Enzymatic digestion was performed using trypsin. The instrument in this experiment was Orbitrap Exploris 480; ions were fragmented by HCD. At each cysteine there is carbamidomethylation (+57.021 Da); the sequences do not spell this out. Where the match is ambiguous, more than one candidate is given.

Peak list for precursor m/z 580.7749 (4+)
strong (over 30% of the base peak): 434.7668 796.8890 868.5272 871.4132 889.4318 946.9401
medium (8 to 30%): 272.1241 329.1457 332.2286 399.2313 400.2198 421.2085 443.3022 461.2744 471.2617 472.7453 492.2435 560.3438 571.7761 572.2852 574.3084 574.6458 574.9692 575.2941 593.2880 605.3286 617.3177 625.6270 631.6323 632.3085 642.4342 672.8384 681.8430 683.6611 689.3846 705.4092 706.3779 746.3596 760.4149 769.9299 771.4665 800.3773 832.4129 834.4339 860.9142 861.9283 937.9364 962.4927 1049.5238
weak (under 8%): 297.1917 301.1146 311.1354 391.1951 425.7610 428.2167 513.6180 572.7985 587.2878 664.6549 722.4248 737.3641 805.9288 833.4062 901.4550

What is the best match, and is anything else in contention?
GDVGVDGGATEETKDEAEVEKGK [99%]

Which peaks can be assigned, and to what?
272.1241 b3; 301.1146 int(DGGA); 311.1354 b4-H2O; 329.1457 b4; 332.2286 y3; 400.2198 a5; 428.2167 b5; 461.2744 y4; 560.3438 y5; 593.2880 y17^3; 617.3177 y11^2; 631.6323 y18^3; 664.6549 y19^3; 672.8384 y12-H2O^2; 681.8430 y12^2; 683.6611 y20^3; 689.3846 y6; 737.3641 y13-H2O^2; 746.3596 y13^2; 760.4149 y7; 796.8890 y14^2; 832.4129 y15^2; 860.9142 y16^2; 889.4318 y17^2; 937.9364 y18-H2O^2; 946.9401 y18^2

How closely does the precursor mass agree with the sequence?
We calculate m/z 580.7751, so the error is -0.4 ppm.